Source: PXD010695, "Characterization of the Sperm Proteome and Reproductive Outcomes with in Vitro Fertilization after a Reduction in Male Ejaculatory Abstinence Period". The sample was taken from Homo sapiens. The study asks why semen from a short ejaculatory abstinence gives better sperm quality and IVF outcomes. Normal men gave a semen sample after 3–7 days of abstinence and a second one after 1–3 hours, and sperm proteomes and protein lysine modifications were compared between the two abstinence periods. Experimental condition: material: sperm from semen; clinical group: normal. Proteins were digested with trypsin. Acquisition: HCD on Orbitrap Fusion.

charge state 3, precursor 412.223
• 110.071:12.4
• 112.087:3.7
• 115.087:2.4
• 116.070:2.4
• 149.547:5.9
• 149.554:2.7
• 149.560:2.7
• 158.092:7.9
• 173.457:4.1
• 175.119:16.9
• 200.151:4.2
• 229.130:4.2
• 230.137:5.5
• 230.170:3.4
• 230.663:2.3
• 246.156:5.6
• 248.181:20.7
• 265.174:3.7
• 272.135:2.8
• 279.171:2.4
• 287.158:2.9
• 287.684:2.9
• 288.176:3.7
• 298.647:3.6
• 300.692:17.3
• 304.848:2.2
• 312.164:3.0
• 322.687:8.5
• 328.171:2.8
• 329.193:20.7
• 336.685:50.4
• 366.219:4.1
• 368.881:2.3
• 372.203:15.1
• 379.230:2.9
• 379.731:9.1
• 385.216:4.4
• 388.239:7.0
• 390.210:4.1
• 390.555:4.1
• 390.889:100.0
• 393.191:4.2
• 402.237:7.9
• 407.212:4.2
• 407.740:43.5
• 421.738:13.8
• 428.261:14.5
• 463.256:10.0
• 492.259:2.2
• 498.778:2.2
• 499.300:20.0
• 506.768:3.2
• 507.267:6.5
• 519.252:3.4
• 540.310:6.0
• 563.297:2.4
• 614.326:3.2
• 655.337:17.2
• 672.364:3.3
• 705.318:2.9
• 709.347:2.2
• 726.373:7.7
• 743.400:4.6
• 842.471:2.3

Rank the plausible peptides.
(+229.16)-RGNDAVM(+15.99)AR - 99%

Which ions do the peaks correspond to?
112.09 -> immonium R-17 | 158.09 -> y1-17 | 175.12 -> y1 | 229.13 -> y2-17 | 230.17 -> whole tag | 246.16 -> y2 | 279.17 -> b3^2 | 328.17 -> b4-17^2 | 329.19 -> y3-64 | 336.69 -> b4^2 | 372.20 -> b5^2 | 390.89 -> p-64^3 | 393.19 -> y3 | 421.74 -> b6^2 | 428.26 -> y4-64 | 492.26 -> y4 | 499.30 -> y5-64 | 540.31 -> b3-17 | 563.30 -> y5 | 614.33 -> y6-64 | 655.34 -> b4-17 | 672.36 -> b4 | 726.37 -> b5-17 | 743.40 -> b5 | 842.47 -> b6

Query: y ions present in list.
y1, y2, y3, y4 and y5.

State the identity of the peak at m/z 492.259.
The ion y4 gives the peak at m/z 492.259; it corresponds to the last 4 residues (VMAR), charge 1+.